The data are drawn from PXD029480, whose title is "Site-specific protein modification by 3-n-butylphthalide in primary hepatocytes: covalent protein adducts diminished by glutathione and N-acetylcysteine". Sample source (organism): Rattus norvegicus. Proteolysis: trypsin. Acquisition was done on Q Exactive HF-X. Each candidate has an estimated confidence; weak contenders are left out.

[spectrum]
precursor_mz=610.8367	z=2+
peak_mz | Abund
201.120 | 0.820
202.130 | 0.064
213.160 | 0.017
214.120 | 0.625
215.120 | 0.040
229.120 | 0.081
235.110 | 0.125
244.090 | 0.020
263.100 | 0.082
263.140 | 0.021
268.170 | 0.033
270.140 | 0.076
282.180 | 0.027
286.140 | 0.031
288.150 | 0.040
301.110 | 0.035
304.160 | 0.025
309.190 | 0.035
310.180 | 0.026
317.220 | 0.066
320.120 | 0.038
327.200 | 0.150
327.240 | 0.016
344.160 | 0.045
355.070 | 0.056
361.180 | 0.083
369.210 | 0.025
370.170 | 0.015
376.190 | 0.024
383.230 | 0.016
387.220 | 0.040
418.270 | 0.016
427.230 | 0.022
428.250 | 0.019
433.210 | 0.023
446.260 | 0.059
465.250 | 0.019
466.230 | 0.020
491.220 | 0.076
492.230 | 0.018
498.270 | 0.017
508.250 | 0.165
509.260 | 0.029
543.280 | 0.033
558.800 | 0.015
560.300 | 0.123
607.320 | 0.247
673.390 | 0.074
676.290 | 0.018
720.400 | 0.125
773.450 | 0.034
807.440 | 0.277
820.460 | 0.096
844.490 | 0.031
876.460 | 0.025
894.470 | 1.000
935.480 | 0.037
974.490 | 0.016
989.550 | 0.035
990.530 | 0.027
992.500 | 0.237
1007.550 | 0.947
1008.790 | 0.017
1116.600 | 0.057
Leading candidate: NVISSIVFGER
Posterior probability: 99%
Modified residues: none | Chemical formula: C54H89N15O17 | Precursor mass error: +2.3 ppm | Backbone bonds with an ion: 8 of 10
Fragment matches:
894.47	y8
1007.55	y9
214.12	b2
807.44	y7
607.32	y5
508.25	y4
327.20	b3
720.40	y6
361.18	y3
491.22	y4-NH3
344.16	y3-NH3
387.22	int(VISS)
309.19	b3-H2O
989.55	y9-H2O
990.53	y9-NH3
310.18	b3-NH3
876.46	y8-H2O
304.16	y2
433.21	int(VFGE)
213.16	int(VI)